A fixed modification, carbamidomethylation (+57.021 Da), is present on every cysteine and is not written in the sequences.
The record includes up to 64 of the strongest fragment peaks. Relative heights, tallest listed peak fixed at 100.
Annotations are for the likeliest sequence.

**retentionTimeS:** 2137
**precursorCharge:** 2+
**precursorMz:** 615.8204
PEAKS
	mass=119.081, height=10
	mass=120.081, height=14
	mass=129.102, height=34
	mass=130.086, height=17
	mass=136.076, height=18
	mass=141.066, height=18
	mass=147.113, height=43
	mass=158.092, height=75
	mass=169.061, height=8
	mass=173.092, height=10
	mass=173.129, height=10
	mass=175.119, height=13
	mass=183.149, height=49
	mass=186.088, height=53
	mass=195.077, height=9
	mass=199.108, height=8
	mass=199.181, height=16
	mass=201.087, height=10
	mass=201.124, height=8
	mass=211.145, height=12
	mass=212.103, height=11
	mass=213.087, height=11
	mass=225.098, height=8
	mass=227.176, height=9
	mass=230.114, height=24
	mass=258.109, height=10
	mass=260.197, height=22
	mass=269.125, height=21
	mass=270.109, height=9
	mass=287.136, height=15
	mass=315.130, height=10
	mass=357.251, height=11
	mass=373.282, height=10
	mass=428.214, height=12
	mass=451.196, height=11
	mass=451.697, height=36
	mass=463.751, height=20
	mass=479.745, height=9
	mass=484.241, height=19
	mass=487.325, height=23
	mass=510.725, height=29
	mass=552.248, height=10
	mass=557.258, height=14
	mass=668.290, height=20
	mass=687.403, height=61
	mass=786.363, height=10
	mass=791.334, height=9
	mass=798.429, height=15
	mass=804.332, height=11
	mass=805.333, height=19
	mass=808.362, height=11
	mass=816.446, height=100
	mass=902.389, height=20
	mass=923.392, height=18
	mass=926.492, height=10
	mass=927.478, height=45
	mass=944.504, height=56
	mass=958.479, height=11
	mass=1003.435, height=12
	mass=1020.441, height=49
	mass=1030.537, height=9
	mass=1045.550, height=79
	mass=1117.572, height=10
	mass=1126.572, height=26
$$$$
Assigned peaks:
  147.11 y1
  260.20 y2
  373.28 y3
  487.33 y4
  687.40 y6
  816.45 y7
  944.50 y8
  1045.55 y9
  186.09 b2
  287.14 b3
  129.10 y1-H2O
  130.09 y1-NH3
  798.43 y7-H2O
  926.49 y8-H2O
  927.48 y8-NH3
  463.75 y8-H2O++
  169.06 b2-NH3
  269.13 b3-H2O
  270.11 b3-NH3
  158.09 a2
  173.09 int AT
  199.18 int LI-CO
  201.09 int EA
  212.10 int TQ-H2O
  227.18 int LI
  230.11 int TQ
  258.11 int QE
  315.13 int AEN
  428.21 int AENL
Peptide: NATQEAENLIK
Probability correct: 99%
PTMs: none
Calculated monoisotopic mass: 1229.6252 Da
Intensity explained: 60%
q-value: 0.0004
Residues whose order the peaks leave open: N1-A2, A6-E7

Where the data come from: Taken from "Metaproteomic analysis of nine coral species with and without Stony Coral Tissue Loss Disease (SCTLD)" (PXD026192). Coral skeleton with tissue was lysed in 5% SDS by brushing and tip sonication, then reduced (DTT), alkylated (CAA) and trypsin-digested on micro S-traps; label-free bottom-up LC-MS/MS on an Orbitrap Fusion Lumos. Sample conditions: organism: Meandrina meandrites; material: coral nubbin (tissue with skeleton). Peptides were generated by digestion with trypsin. The instrument in this experiment was Orbitrap Fusion Lumos.